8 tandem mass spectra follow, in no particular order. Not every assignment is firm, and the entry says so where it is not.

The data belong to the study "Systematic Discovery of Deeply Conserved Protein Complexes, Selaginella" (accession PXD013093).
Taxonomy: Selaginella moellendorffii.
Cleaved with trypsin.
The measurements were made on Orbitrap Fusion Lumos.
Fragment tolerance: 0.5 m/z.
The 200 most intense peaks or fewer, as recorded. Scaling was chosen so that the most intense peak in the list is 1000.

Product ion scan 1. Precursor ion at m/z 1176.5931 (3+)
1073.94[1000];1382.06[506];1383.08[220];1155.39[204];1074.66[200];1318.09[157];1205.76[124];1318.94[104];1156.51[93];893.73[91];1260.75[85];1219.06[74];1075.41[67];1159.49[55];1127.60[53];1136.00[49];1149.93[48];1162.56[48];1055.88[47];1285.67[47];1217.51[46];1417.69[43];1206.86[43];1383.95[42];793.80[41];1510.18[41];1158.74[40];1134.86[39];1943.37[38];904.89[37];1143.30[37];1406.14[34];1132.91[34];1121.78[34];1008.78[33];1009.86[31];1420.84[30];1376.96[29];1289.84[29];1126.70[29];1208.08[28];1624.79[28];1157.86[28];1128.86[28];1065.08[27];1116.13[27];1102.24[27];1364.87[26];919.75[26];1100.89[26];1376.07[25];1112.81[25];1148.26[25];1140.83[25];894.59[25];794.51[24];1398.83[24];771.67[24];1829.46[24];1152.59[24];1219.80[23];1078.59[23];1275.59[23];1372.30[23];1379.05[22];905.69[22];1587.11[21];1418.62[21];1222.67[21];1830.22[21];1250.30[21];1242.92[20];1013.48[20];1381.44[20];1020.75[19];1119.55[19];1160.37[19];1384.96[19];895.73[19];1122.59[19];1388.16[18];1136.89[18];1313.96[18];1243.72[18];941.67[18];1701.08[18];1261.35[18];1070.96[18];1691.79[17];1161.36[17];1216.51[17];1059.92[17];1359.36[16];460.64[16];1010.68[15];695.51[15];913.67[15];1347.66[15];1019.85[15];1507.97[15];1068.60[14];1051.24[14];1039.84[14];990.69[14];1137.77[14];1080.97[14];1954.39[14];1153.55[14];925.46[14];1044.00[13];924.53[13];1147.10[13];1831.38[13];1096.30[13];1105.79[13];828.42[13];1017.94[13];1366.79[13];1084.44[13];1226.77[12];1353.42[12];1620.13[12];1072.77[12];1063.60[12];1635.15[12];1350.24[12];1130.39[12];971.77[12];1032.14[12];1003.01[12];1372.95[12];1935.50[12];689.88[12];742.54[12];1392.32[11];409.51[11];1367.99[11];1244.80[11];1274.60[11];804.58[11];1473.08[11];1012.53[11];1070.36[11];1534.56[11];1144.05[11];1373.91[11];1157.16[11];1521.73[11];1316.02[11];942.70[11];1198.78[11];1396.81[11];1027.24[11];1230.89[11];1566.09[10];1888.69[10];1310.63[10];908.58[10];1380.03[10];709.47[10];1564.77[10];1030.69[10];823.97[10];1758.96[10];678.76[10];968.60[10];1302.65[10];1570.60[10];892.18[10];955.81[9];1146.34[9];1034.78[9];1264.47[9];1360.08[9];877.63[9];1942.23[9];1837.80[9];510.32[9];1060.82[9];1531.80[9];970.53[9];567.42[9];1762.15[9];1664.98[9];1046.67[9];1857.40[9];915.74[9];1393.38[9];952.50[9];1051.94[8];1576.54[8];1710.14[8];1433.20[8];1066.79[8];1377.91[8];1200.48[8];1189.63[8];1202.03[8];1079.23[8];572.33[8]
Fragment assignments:
- y9-17, 1074.66
- b22^2+, 1162.56
- b23^2+, 1219.06
- b26^2+, 1398.83
- y25^2+, 1406.14
- y12, 1420.84
- b16, 1624.79
Suggested sequence: KSLSVSDSESESSVDSLLEKDTLFLVVDSHFK [0.25] / something else [0.75]

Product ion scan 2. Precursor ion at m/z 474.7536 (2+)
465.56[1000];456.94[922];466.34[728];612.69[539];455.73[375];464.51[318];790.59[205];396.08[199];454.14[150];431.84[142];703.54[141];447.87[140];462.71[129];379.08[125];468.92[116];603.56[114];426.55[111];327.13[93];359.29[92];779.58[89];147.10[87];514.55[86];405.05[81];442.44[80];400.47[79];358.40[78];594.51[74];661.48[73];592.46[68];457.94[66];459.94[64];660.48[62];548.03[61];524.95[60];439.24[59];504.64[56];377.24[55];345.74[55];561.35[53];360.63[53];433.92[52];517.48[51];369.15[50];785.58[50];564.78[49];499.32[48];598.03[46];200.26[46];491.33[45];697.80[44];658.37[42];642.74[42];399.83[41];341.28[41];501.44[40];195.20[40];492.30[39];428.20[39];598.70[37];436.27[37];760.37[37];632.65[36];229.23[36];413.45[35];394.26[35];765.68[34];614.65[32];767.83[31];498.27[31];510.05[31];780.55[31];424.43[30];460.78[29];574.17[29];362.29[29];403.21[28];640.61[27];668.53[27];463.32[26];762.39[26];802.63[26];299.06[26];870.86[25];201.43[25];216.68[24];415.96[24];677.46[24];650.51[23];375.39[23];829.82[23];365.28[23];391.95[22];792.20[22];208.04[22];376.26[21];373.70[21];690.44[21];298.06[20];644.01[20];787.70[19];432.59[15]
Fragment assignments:
- y1, 147.10
- y7^2+, 396.08
- precursor-18^2+, 465.56
- y4-18, 499.32
- b6, 561.35
- y6, 703.54
- y7, 790.59
Suggested sequence: SASADELKK [0.50] / something else [0.50]

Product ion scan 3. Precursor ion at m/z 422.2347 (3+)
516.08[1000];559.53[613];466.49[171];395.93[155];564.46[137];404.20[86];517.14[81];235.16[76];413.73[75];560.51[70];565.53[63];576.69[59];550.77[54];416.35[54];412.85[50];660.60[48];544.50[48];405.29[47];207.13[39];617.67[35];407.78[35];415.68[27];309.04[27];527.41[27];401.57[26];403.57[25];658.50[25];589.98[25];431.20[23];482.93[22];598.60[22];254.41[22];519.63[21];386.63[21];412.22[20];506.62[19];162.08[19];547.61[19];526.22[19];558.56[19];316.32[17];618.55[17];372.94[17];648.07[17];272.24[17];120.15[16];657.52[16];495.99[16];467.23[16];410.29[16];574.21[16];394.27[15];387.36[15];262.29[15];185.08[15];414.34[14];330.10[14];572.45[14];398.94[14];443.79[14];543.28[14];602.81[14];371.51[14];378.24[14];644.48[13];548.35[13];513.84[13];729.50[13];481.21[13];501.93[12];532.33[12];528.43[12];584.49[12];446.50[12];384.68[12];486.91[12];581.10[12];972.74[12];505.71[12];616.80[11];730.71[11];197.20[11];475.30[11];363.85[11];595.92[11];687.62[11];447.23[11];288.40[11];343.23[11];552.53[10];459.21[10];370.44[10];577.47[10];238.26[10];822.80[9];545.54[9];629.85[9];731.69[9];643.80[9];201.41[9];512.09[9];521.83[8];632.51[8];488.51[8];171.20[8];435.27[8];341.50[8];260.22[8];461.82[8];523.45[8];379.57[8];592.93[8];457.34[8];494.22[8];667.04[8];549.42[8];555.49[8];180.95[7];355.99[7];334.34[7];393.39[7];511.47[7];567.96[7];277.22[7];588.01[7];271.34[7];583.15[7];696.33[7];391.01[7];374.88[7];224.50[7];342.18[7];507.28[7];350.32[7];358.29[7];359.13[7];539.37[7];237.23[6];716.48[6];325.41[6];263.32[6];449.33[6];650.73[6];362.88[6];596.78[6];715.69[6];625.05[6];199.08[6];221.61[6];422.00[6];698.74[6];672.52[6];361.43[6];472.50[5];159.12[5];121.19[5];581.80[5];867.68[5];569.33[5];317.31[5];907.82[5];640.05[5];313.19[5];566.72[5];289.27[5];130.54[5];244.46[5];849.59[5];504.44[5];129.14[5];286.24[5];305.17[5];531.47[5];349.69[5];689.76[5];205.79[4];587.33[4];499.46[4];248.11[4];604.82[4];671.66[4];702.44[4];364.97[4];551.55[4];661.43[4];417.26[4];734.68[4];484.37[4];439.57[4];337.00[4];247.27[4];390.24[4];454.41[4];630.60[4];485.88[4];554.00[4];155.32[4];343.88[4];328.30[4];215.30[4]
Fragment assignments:
- a2, 207.13
- b2, 235.16
- y8^2+, 466.49
- y9^2+, 516.08
- y10^2+, 559.53
- y5, 660.60
- y5 M+1, 661.43
Suggested sequence: FSVASIEDLRK [0.95]

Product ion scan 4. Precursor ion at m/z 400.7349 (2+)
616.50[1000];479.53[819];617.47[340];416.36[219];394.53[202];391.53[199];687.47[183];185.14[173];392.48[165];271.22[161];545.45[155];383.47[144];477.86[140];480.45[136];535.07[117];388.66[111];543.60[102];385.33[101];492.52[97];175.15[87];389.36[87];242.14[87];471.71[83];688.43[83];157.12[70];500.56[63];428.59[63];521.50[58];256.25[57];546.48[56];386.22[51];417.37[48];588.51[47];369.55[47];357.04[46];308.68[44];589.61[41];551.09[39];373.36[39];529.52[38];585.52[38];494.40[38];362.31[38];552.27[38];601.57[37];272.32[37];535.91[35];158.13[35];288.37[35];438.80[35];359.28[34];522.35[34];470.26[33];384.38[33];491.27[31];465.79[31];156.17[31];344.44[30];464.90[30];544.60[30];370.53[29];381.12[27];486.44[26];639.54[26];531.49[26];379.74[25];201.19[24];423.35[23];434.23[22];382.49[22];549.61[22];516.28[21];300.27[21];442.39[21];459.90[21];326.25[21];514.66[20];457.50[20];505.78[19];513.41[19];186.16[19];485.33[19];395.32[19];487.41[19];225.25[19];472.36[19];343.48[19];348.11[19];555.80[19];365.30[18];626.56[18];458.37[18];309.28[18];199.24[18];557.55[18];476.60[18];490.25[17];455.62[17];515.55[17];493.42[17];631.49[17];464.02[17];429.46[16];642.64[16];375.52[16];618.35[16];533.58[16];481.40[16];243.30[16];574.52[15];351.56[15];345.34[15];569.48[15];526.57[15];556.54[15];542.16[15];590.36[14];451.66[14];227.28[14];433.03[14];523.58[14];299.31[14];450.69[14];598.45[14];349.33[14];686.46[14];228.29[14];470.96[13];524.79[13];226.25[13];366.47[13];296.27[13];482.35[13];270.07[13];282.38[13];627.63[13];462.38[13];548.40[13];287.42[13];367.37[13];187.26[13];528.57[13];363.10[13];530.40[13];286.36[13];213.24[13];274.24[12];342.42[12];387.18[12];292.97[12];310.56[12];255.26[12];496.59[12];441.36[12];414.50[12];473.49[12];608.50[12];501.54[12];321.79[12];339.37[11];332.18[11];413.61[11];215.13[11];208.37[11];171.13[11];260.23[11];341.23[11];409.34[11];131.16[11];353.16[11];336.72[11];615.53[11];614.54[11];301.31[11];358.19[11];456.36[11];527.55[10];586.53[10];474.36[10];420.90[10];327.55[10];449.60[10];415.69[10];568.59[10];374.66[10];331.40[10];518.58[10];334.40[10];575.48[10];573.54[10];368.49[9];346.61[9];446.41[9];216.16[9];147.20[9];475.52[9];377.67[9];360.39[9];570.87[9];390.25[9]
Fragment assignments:
- y1, 175.15
- b2, 185.14
- b3, 256.25
- y2-17, 271.22
- y2, 288.37
- y3, 359.28
- y3 M+1, 360.39
- b4, 385.33
- y4, 416.36
- y4 M+1, 417.37
- b5, 442.39
- y5, 545.45
- y5 M+1, 546.48
- y6, 616.50
- y6 M+1, 617.47
- y7, 687.47
- y7 M+1, 688.43
Suggested sequence: IAAEGAIR [0.90]

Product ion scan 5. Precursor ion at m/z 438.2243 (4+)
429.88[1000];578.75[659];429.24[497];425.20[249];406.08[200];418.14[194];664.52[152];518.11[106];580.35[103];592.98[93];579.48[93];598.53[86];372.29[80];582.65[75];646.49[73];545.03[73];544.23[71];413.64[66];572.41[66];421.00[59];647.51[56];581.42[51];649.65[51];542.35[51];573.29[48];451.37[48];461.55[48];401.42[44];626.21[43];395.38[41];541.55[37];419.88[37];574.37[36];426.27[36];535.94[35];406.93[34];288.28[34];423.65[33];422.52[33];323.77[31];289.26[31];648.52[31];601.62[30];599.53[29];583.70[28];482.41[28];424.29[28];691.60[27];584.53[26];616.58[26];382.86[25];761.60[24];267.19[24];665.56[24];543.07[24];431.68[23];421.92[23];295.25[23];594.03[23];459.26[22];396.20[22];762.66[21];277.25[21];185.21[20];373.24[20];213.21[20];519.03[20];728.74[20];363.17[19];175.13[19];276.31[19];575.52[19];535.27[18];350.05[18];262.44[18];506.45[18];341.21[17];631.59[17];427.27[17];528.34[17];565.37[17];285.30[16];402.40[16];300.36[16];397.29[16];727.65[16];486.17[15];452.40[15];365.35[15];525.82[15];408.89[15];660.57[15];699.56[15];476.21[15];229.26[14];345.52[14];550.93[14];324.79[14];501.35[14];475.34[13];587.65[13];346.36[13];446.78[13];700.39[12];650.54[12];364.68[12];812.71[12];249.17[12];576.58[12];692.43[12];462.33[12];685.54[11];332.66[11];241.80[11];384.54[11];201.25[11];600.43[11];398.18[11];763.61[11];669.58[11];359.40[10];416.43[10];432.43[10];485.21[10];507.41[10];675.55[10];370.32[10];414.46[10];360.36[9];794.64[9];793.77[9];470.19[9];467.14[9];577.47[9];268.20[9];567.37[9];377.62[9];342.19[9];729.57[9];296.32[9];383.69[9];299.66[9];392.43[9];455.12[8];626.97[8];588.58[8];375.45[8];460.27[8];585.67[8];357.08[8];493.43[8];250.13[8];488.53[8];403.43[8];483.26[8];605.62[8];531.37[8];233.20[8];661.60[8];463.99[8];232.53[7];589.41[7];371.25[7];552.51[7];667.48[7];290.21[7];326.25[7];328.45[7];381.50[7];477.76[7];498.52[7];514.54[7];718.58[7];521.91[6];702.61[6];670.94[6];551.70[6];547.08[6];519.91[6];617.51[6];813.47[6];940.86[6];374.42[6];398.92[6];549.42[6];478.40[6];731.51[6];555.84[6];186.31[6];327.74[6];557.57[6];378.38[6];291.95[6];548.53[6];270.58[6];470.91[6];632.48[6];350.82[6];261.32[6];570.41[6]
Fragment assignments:
- b7-18^2+, 406.08
- y3-18, 418.14
- y8^2+, 518.11
Suggested sequence: QFHSSEIKFPLM(+15.99)NR [0.90]

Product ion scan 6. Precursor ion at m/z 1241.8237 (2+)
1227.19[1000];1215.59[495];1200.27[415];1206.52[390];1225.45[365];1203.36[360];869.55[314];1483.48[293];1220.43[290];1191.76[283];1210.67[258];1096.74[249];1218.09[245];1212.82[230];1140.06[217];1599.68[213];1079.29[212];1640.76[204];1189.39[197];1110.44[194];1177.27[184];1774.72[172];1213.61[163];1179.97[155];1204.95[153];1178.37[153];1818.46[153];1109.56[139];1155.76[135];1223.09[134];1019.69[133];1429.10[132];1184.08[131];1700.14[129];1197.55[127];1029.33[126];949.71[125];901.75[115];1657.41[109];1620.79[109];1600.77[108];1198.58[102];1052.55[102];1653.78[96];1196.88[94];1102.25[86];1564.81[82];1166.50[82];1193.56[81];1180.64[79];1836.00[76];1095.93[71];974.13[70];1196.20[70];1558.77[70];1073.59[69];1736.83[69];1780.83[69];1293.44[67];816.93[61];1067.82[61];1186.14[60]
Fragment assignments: no ion series assigned
Suggested sequence: unidentified

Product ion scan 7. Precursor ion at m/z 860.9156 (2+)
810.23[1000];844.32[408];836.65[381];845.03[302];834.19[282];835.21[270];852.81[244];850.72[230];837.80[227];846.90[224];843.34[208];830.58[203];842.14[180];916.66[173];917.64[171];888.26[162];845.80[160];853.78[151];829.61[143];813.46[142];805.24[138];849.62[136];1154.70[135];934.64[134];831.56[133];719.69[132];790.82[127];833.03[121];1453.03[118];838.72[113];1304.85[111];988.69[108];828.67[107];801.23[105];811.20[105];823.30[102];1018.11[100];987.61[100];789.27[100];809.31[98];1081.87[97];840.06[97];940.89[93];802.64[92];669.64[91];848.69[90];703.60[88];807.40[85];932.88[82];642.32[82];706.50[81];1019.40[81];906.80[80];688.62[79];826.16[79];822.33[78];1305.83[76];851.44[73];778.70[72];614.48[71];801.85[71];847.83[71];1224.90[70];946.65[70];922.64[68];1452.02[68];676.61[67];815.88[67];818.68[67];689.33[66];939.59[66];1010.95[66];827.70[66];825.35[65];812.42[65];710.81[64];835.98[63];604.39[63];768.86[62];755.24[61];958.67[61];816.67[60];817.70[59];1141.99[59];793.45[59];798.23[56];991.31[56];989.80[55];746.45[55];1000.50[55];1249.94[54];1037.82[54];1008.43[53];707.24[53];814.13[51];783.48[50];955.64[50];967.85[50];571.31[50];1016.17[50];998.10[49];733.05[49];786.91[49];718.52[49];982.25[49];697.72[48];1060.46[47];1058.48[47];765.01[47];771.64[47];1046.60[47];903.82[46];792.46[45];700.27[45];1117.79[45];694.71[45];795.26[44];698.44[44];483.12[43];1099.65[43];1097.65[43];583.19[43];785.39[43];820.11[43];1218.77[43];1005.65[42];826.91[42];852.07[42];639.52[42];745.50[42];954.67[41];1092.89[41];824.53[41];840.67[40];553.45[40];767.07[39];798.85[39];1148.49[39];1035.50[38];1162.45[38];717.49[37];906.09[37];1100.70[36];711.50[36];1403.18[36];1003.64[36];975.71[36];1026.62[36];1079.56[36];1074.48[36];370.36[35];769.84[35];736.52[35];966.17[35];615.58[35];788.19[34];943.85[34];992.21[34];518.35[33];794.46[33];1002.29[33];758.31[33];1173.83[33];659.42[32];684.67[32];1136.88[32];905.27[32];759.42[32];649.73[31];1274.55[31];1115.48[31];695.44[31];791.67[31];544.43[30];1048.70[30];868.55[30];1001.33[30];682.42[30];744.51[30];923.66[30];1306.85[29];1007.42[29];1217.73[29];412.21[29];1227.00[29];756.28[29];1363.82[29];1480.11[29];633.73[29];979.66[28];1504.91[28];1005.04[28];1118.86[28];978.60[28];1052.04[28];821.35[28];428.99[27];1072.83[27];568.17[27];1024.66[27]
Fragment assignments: no ion series assigned
Suggested sequence: unidentified

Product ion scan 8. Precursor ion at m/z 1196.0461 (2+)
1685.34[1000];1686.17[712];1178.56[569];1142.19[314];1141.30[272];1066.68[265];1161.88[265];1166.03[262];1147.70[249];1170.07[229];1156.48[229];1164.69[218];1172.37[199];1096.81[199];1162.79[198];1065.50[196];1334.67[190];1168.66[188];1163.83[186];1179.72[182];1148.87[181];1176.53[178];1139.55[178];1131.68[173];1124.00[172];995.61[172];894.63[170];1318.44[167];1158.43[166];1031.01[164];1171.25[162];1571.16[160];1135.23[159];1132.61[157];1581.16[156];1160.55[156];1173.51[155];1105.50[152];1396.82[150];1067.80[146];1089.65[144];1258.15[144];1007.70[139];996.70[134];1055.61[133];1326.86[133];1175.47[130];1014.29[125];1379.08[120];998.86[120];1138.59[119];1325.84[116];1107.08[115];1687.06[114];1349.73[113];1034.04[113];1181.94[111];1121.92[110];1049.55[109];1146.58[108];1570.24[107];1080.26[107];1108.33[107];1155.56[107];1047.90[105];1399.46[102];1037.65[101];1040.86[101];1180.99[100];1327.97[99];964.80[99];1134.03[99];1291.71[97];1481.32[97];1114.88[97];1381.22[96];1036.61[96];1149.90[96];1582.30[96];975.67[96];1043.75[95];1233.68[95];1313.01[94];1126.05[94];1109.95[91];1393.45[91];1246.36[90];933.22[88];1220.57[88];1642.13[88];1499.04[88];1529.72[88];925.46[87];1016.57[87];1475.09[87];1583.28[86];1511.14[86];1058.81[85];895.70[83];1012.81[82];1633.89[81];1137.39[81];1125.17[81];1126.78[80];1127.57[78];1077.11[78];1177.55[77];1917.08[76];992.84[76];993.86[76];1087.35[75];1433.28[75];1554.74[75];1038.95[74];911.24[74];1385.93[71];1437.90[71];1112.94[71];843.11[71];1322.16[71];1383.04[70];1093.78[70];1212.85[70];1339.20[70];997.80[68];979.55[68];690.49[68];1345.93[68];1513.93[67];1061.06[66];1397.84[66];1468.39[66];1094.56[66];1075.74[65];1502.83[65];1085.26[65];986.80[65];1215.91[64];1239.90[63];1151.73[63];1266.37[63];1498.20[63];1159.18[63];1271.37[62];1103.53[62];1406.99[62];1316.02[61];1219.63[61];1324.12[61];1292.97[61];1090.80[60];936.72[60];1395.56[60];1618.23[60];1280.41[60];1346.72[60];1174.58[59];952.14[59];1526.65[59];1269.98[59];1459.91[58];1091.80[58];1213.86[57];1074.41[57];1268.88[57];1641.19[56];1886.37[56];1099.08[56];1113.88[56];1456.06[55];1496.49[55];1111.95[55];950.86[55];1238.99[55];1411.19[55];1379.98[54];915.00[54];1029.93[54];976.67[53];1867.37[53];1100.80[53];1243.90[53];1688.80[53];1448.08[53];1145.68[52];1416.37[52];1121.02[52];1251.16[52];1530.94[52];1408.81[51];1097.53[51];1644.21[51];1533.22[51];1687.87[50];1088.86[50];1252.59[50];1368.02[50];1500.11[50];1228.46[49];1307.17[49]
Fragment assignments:
- y6, 690.49
- y8, 894.63
- y8 M+1, 895.70
- y9, 995.61
- y9 M+1, 996.70
- a9, 1037.65
- b9, 1065.50
- y10, 1066.68
- y10 M+1, 1067.80
- y12, 1326.86
- y12 M+1, 1327.97
- b12, 1396.82
- b12 M+1, 1397.84
- b14, 1554.74
Suggested sequence: FM(+15.99)VLDEADQM(+15.99)LATGFAEDVEK [0.35] / something else [0.65]